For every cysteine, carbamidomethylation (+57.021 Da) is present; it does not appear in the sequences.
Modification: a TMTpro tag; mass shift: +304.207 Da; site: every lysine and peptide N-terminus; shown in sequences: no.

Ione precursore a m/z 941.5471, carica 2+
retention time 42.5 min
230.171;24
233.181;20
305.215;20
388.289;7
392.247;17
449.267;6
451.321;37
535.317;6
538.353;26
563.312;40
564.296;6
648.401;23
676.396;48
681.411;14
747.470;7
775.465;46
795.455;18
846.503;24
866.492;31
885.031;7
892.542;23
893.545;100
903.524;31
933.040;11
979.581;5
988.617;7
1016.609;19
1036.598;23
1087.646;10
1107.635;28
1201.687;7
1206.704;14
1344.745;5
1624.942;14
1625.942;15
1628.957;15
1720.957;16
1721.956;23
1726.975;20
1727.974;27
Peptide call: SGNIVAGIANE(me)SK
Posterior probability: 0.90
PTMs: methylation on E11 | Elemental formula: C69[13C]14H142N18[15N]4O26 | Monoisotopic mass: 1881.0817 Da | Bond coverage: 12 of 12 | Protein: GMP synthase [glutamine-hydrolyzing] (GMPS, P49915) | Position in protein: 170-182 | Species: Homo sapiens | Observed mass: 1881.080 Da | Order not shown by the fragments: none
Peak assignments:
ion	m/z
cleaved tag	305.215
b1	392.247
b2	449.267
y1	451.321
a3	535.317
y2	538.353
b3	563.312
a4	648.401
b4	676.396
y3	681.411
a5	747.470
b5	775.465
y4	795.455
b6	846.503
y5	866.492
b7	903.524
parent-NH3²⁺	933.040
y6	979.581
a8	988.617
b8	1016.609
y7	1036.598
b9	1087.646
y8	1107.635
b10	1201.687
y9	1206.704
b11	1344.745

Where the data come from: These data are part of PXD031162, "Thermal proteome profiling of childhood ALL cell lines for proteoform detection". Species of origin: Homo sapiens. The sample: material: cells; health: childhood B cell precursor acute lymphoblastic leukemia; extract: soluble protein after heat treatment; fraction: 56. Digestion enzyme: trypsin. Precursors were fragmented using HCD; instrument: Q Exactive HF.